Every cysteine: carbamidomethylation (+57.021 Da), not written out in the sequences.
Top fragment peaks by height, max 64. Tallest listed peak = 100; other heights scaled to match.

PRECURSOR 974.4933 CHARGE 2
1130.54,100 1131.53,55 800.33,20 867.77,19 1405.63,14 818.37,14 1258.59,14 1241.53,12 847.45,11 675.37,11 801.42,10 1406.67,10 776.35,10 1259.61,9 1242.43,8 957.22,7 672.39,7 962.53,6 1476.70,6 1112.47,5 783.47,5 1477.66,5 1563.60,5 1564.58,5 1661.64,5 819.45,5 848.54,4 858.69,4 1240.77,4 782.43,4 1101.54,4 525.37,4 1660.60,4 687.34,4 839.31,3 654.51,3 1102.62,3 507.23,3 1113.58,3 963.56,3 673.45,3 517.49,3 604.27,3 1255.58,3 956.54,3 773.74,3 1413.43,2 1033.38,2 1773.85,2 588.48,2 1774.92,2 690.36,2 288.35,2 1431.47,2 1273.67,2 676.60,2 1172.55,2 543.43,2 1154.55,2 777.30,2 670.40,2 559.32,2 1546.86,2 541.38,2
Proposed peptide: TIGLSAFQPADATSANDLR (99%)
Modifications: none; Mass error: +1.2 ppm; Explained intensity: 83%; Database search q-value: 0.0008; From protein: Uncharacterized protein (M408DRAFT_308414, A0A0C2WQJ8); Residues: 449-467; Species: Serendipita vermifera
Labelled peaks:
1130.54,100[y11] 1131.53,55[y11 iso1] 800.33,20[b8-H2O] 867.77,19[y17²⁺] 1405.63,14[y13] 818.37,14[b8] 1258.59,14[y12] 1241.53,12[y12-NH3] 847.45,11[y8] 675.37,11[y6] 801.42,10[none] 1406.67,10[y13 iso1] 776.35,10[y7] 1259.61,9[y12 iso1] 1242.43,8[y12-NH3 iso1] 957.22,7[none] 672.39,7[b7-H2O] 962.53,6[y9] 1476.70,6[y14] 1112.47,5[y11-H2O] 783.47,5[none] 1477.66,5[y14 iso1] 1563.60,5[y15] 1564.58,5[y15 iso1] 1661.64,5[none] 819.45,5[b8 iso1] 848.54,4[y8 iso1] 858.69,4[none] 1240.77,4[none] 782.43,4[y15²⁺] 1101.54,4[b11] 525.37,4[b6-H2O] 1660.60,4[none] 687.34,4[none] 839.31,3[none] 654.51,3[none] 1102.62,3[b11 iso1] 507.23,3[none] 1113.58,3[none] 963.56,3[y9 iso1] 673.45,3[b7-H2O iso1] 517.49,3[none] 604.27,3[none] 1255.58,3[b13-H2O] 956.54,3[none] 773.74,3[none] 1413.43,2[none] 1033.38,2[y10] 1773.85,2[b18] 588.48,2[y5] 1774.92,2[b18 iso1] 690.36,2[b7] 288.35,2[y2] 1431.47,2[none] 1273.67,2[b13] 676.60,2[none] 1172.55,2[b12] 543.43,2[b6] 1154.55,2[b12-H2O] 777.30,2[y7 iso1] 670.40,2[none] 559.32,2[none] 1546.86,2[none] 541.38,2[none]

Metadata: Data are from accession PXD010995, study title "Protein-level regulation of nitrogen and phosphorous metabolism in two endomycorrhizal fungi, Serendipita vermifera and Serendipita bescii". This one is from Serendipita vermifera MAFF 305830. Sample details: method: 2D LC-MS/MS, LTQ Orbitrap. Peptides were generated by digestion with trypsin. Expect fragment mass errors of up to 0.5 m/z.